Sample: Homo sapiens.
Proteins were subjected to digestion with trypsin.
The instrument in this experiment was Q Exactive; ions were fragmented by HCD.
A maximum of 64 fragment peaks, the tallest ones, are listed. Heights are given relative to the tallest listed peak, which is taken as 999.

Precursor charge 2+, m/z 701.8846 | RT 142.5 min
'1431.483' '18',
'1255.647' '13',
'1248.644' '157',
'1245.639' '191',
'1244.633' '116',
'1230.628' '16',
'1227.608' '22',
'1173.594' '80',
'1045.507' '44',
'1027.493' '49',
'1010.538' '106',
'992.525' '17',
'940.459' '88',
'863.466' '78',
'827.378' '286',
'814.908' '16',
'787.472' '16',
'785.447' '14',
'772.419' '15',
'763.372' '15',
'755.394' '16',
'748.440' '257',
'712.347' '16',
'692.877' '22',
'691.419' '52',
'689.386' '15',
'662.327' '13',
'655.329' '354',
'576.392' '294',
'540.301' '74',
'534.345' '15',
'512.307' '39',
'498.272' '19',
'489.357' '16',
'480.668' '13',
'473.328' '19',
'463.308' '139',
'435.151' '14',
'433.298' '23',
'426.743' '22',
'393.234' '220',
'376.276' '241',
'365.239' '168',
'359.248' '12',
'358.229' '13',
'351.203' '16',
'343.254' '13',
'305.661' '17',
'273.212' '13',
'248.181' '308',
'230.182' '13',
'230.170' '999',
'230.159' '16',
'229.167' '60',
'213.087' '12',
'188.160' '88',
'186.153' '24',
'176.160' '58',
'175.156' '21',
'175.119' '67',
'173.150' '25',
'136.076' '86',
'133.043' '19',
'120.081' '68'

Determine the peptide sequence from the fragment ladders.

Precursor m/z = 701.8846, charge = 2+, neutral mass = 1401.755 Da.

y series, C-terminal end first, starting from the mass of water plus a proton (19.018):
y1 376.276: +357.258 = K(+229.16)
y2 463.308: +87.032 = S
y3 576.392: +113.084 = L/I
y4 691.419: +115.027 = D
y5 748.440: +57.021 = G
y6 863.466: +115.026 = D
y7 1010.538: +147.072 = F
What is left from the last y ion to MH+: 392.22 = Y with the terminal +229.16

b series | from N-terminus | start H+ (1.007):
b1 393.234: +392.227 = Y with the terminal +229.16
b2 540.301: +147.067 = F
b3 655.329: +115.028 = D
b4 712.347: +57.018 = G
b5 827.378: +115.031 = D
b6 940.459: +113.081 = L/I
b7 1027.493: +87.034 = S
Delta mass, final b ion to full peptide (MH+ minus water): 357.26 = K(+229.16)

The peptide comes out as [+229.1629]-YFDGDLSK[+229.1629], calculated mass 1401.755 Da. Note that the steps do not separate L from I.

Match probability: 99%
Identified fragments: 120.081 = Imm-F, 136.076 = Imm-Y, 230.170 = tag ion, 359.248 = y1-NH3, 365.239 = a1, 376.276 = y1, 393.234 = b1, 435.151 = int. FDGD, 463.308 = y2, 512.307 = a2, 540.301 = b2, 576.392 = y3, 655.329 = b3, 691.419 = y4, 692.877 = precursor-H2O^2+, 712.347 = b4, 748.440 = y5, 827.378 = b5, 863.466 = y6, 940.459 = b6, 992.525 = y7-H2O, 1010.538 = y7, 1027.493 = b7